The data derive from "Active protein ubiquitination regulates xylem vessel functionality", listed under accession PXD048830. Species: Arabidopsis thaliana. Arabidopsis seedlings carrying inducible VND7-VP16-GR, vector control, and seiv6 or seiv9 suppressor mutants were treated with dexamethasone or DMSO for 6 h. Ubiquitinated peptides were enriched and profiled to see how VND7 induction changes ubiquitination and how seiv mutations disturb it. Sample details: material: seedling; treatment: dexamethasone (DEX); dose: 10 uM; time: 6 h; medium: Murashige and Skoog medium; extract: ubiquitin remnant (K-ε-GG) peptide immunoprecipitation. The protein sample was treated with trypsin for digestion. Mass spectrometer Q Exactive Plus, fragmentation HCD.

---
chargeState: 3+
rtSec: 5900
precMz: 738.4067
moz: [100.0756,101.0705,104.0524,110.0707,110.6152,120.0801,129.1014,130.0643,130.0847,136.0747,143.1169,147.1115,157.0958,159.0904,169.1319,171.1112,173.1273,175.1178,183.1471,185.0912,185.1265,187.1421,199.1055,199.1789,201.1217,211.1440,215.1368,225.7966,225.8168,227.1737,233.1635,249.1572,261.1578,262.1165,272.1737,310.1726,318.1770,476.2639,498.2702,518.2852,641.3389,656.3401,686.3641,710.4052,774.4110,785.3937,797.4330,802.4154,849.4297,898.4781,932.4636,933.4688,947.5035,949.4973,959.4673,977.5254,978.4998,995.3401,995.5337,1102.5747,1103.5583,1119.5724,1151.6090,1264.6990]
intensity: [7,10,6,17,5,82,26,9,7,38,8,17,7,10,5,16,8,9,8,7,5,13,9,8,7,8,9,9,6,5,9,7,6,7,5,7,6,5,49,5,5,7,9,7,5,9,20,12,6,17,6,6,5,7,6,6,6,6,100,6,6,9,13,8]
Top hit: FNGLAWLFLGVPTSSSLLYK (confidence 99%)
Monoisotopic mass: 2212.1932 Da
Precursor mass error: +2.3 ppm
Explained intensity: 73%
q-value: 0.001
Measured neutral mass: 2212.198 Da
Annotated peaks: {"995.53": "y9", "120.08": "imm. F", "498.27": "y9^2+", "136.07": "imm. Y", "129.10": "y1-18", "797.43": "y7", "898.48": "y8", "147.11": "y1", "171.11": "internal GL", "1151.61": "y11", "802.42": "b7", "159.09": "imm. W", "233.16": "internal LF-28", "199.11": "internal PT", "1119.57": "b10", "785.39": "b7-17", "173.13": "internal SL-28", "143.12": "internal GL-28", "1264.70": "y12", "199.18": "internal LL-28", "157.10": "internal GV", "310.17": "y2", "201.12": "internal SL", "949.50": "b8", "130.08": "y1-17", "710.41": "y6", "262.12": "b2", "261.16": "internal LF", "933.47": "b8-17 13C", "318.18": "internal FLG", "932.46": "b8-17", "978.50": "y9-17", "1102.57": "b10-17", "977.53": "y9-18", "227.17": "internal LL", "185.13": "internal LA"}